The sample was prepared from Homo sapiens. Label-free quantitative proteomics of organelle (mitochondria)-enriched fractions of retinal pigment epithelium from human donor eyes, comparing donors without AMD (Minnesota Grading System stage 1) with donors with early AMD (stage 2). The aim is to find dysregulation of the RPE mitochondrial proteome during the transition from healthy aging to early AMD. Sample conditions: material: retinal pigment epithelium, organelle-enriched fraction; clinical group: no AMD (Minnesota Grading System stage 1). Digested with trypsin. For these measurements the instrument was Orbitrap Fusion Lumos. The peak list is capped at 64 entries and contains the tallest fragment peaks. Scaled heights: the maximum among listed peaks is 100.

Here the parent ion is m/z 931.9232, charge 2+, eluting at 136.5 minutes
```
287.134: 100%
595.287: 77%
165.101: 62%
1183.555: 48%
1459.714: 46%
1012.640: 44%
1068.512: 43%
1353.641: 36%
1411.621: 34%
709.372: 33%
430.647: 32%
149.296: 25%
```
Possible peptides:
#1 FC(+57.02)TTGIDGAMTIWDFK (confidence 90%)
Mods: carbamidomethylation on C2
Molecular formula: C84H123N19O25S2
Theoretical neutral mass: 1861.8379 Da
Matched intensity: 35%
Backbone bonds with an ion: 4 of 15
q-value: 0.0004
Source protein: Actin-related protein 2/3 complex subunit 1A (ARPC1A, Q92747)
Location: 343-358
Species: Homo sapiens
Order taken from the database: F1-T4, G5-I6, G8-I12, W13-K16
Peak identities:
```
287.134: 100% "n/a"
595.287: 77% "y4+"
165.101: 62% "n/a"
1183.555: 48% "y10+"
1459.714: 46% "n/a"
1012.640: 44% "n/a"
1068.512: 43% "y9+"
1353.641: 36% "y12+"
1411.621: 34% "n/a"
709.372: 33% "n/a"
430.647: 32% "n/a"
149.296: 25% "n/a"
```